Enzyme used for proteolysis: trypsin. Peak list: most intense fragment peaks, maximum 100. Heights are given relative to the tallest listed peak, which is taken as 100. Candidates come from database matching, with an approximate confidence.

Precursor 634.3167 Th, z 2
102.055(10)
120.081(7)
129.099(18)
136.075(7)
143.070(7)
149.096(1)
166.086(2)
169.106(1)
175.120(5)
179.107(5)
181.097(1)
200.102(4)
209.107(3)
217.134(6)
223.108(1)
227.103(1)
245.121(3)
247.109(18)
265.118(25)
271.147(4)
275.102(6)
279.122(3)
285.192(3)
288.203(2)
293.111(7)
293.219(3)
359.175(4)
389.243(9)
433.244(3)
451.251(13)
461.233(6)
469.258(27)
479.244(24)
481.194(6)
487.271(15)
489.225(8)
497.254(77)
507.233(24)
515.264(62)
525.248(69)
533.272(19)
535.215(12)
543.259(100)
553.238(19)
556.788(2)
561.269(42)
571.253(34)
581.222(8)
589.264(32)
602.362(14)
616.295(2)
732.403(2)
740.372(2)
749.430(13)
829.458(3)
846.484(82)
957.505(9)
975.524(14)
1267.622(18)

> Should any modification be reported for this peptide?
No, nothing to report.

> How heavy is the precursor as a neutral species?
Applying (m/z − 1.00728) × 2 yields 1266.619 Da.

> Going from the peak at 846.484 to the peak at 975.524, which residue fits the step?
A residue mass of 129.043, that of glutamate (E), matches the observed gap of 129.040.

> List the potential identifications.
EYEPFNVTLR, very strong

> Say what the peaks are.
  846.484 y7+
  265.118 a2+
  602.362 y5+
  975.524 y8+
  749.430 y6+
  102.055 a1+
  293.111 b2+
  120.081 imm F
  136.075 imm Y
  275.102 b2-H2O+
  175.120 y1+
  829.458 y7-NH3+
  732.403 y6-NH3+
  288.203 y2+

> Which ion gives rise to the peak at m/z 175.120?
You are looking at y1+ at m/z 175.120, which corresponds to the last residue (R), charge 1+.

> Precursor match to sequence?
Taking 634.3195 as the calculated m/z, the error equals -4.4 ppm.